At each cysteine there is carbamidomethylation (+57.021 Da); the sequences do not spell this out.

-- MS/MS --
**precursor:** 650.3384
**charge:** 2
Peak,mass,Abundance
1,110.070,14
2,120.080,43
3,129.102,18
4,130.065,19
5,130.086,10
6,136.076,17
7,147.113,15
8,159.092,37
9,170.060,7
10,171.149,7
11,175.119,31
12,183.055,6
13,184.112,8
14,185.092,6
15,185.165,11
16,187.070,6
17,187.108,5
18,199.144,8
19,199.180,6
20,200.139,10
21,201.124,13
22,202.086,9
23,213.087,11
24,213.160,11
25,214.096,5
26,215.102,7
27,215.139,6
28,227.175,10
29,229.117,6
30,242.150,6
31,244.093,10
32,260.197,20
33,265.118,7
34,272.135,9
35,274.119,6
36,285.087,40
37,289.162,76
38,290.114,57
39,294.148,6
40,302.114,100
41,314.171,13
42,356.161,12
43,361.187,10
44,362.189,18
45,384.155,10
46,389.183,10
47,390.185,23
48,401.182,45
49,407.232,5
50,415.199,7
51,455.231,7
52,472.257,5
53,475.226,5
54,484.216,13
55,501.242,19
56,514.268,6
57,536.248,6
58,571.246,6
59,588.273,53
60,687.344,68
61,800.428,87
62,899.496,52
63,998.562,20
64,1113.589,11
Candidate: WDVVLVSPDNR 0.99
Elemental formula: C58H90N16O18 | Mass error: +0.3 ppm | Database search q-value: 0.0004 | Neutral mass: 1298.662 Da | Residues whose order the peaks leave open: P8-D9
Matched peaks: imm W = 159.09, int VV-CO = 171.15, y1 = 175.12, int SP = 185.09, int VL-CO = 185.17, int VS = 187.11, int VV = 199.14, int PD = 213.09, int VL = 213.16, int DV = 215.10, y2-NH3 = 272.14, a2 = 274.12, y2 = 289.16, b2 = 302.11, int DVV = 314.17, b3 = 401.18, y4-NH3 = 484.22, y4 = 501.24, y5-NH3 = 571.25, y5 = 588.27, y6 = 687.34, y7 = 800.43, y8 = 899.50, y9 = 998.56, y10 = 1113.59

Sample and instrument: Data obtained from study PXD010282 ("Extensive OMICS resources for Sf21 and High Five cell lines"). Species listed for the study: Spodoptera frugiperda and Trichoplusia ni. Conditions of this sample: strain: Sf21; material: cells; extract: tryptic peptides, high pH reversed-phase prefractionated; method: MaxQuant Andromeda peak list, HCD FTMS. The enzyme used for digestion was trypsin. Fragment m/z values are singly charged equivalents where a charge could be assigned, and as recorded otherwise.